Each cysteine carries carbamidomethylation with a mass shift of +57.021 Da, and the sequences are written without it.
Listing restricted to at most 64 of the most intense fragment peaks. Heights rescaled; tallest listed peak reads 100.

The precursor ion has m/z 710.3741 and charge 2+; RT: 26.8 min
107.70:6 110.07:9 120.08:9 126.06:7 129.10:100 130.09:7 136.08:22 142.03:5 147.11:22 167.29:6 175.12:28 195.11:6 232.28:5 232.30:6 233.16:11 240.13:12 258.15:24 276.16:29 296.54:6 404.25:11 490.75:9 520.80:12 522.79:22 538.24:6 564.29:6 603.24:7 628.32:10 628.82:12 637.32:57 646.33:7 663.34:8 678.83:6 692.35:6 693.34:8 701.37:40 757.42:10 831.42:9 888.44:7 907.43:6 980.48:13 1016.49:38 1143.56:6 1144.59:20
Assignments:
120.08 → imm. F
129.10 → y1-H2O
130.09 → y1-NH3
147.11 → y1
233.16 → a2
258.15 → y2-H2O
276.16 → y2
404.25 → y3
522.79 → y9^2
564.29 → b10-NH3^2
628.32 → b11-H2O^2
628.82 → b11-NH3^2
637.32 → b11^2
701.37 → p-H2O^2
757.42 → y7
831.42 → b7
888.44 → b8
1016.49 → b9
1144.59 → b10
Shortlist: {"FLDRMPAGQKEK": "confident"}
Monoisotopic mass: 1418.7340 Da
Precursor error: -0.3 ppm
Cleavages seen: 7 of 11
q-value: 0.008
Observed mass: 1418.734 Da

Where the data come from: Peptides were produced with trypsin as the protease.